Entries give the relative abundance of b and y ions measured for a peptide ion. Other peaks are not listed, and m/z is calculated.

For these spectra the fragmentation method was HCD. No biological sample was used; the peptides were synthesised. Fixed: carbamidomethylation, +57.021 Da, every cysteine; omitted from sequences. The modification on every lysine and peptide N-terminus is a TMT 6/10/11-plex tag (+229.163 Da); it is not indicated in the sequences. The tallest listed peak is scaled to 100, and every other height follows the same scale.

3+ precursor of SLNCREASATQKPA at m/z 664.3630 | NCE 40
187.108	100 y2,
317.202	36 b1,
430.286	37 b2,
430.734	34 b5 2+,
495.255	19 b6 2+,
530.774	7 b7 2+,
544.329	59 b3,
574.290	15 b8 2+,
609.809	8 b9 2+,
644.365	6 y10 2+,
660.332	23 b10 2+,
672.424	17 y4,
704.360	26 b4,
724.362	59 b11 2+,
773.472	31 y5,
781.401	11 y12 2+,
837.943	11 y13 2+,
860.461	7 b5,
931.541	24 y7,
989.504	6 b6,
1002.578	15 y8,
1131.621	20 y9,
1319.657	11 b10,
1447.716	26 b11

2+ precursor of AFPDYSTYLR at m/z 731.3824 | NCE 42
175.119	77 y1,
288.203	9 y2,
301.207	100 b1,
448.276	47 b2,
451.266	7 y3,
552.314	4 y4,
639.346	4 y5,
660.355	39 b4,
802.409	37 y6,
823.419	6 b5,
910.451	6 b6,
917.436	3 y7,
1011.498	4 b7,
1014.489	12 y8,
1161.557	4 y9,
1287.646	2 b9

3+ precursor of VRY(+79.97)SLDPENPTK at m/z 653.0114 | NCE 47
243.174	12 b2 2+,
287.692	10 y3 2+,
329.239	19 b1,
364.688	12 b3 2+,
376.276	92 y1,
408.204	23 b4 2+,
464.746	15 b5 2+,
477.323	70 y2,
485.340	7 b2,
522.260	100 b6 2+,
570.786	2 b7 2+,
574.376	86 y3,
635.308	3 b8 2+,
688.419	17 y4,
728.369	3 b3,
815.401	12 b4,
914.514	9 y6,
928.485	7 b5,
1043.512	29 b6

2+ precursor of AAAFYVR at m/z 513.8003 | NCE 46
175.119	72 y1,
274.187	6 y2,
301.207	20 b1,
372.244	42 b2,
437.251	6 y3,
443.282	100 b3,
584.319	4 y4,
590.350	57 b4,
655.356	4 y5,
726.393	6 y6,
753.413	6 b5

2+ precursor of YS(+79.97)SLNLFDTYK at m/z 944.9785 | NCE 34
376.276	93 y1,
393.234	50 b1,
539.339	29 y2,
560.232	7 b2,
640.387	100 y3,
647.264	2 b3,
755.414	27 y4,
760.348	6 b4,
902.482	29 y5,
1015.566	13 y6,
1129.609	17 y7,
1242.693	6 y8,
1249.570	4 b8,
1329.725	12 y9

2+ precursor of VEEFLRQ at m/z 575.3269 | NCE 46
147.076	12 y1,
303.178	5 y2,
329.239	21 b1,
416.262	3 y3,
458.281	42 b2,
502.292	2 b6 2+,
563.330	9 y4,
587.324	100 b3,
692.373	6 y5,
734.392	37 b4,
821.415	7 y6

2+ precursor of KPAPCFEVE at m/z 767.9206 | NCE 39
148.060	15 y1,
247.129	16 y2,
426.789	5 b4 2+,
506.804	94 b5 2+,
580.339	45 b6 2+,
587.428	58 b1,
644.860	100 b7 2+,
684.481	3 b2,
694.394	9 b8 2+,
755.518	15 b3,
780.323	5 y6,
948.413	3 y8,
1012.601	4 b5,
1159.670	2 b6,
1288.712	3 b7

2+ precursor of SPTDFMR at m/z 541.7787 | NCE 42
175.119	69 y1,
306.159	5 y2,
317.202	39 b1,
453.228	64 y3,
515.303	4 b3,
568.255	4 y4,
630.330	100 b4,
669.302	2 y5,
766.355	16 y6,
777.398	15 b5

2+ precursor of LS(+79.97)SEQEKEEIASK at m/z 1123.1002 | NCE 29
343.254	59 b1,
376.276	71 y1,
463.308	86 y2,
510.253	16 b2,
534.345	100 y3,
631.890	15 y7 2+,
647.429	53 y4,
696.411	7 y8 2+,
726.327	25 b4,
760.440	26 y9 2+,
776.472	41 y5,
799.889	8 b9 2+,
824.962	9 y10 2+,
854.386	7 b5,
856.431	9 b10 2+,
868.478	75 y11 2+,
905.514	34 y6,
935.466	9 b12 2+,
951.977	21 y12 2+,
983.428	19 b6,
1262.772	32 y7,
1391.815	13 y8,
1469.729	7 b8,
1519.873	25 y9,
1598.771	8 b9,
1711.856	13 b10,
1735.948	29 y11

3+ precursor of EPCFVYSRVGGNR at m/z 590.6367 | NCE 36
175.119	41 y1,
289.162	2 y2,
329.691	2 y6 2+,
346.183	2 y3,
359.213	49 b1,
373.207	4 y7 2+,
403.205	17 y4,
454.738	3 y8 2+,
456.266	5 b2,
502.273	25 y5,
577.807	6 y10 2+,
616.296	44 b3,
634.818	9 b8 2+,
657.822	5 y11 2+,
684.353	2 b9 2+,
706.349	100 y12 2+,
741.374	6 b11 2+,
745.406	3 y7,
763.365	46 b4,
798.396	24 b12 2+,
862.433	27 b5,
908.470	4 y8,
1007.538	2 y9,
1025.496	7 b6

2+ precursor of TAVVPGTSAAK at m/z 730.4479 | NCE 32
331.218	11 b1,
376.276	14 y1,
402.255	20 b2,
430.756	3 y7 2+,
447.313	7 y2,
480.290	1 y8 2+,
501.323	57 b3,
518.350	5 y3,
600.392	70 b4,
605.382	5 y4,
706.430	4 y5,
754.466	2 b6,
763.451	6 y6,
855.514	2 b7,
860.504	100 y7,
942.546	2 b8,
959.572	20 y8,
1013.583	2 b9,
1058.641	7 y9,
1084.620	3 b10,
1129.678	7 y10

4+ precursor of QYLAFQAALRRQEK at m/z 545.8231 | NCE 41
120.081	100 immonium F,
253.163	2 y2 2+,
358.229	65 b1,
376.276	55 y1,
395.243	10 y4 2+,
400.917	6 y8 3+,
443.604	5 y9 3+,
492.626	10 y10 3+,
505.318	11 y2,
516.305	3 y11 3+,
516.638	6 b11 3+,
521.292	95 b2,
529.835	5 y6 2+,
554.000	6 y12 3+,
565.354	11 y7 2+,
600.872	24 y8 2+,
602.339	4 b13 3+,
608.354	51 y13 3+,
633.377	13 y3,
634.376	72 b3,
664.902	16 y9 2+,
696.404	2 b10 2+,
705.413	73 b4,
738.436	17 y10 2+,
773.954	14 y11 2+,
774.454	14 b11 2+,
789.478	3 y4,
830.496	7 y12 2+,
852.482	12 b5,
912.028	10 y13 2+,
1129.700	6 y7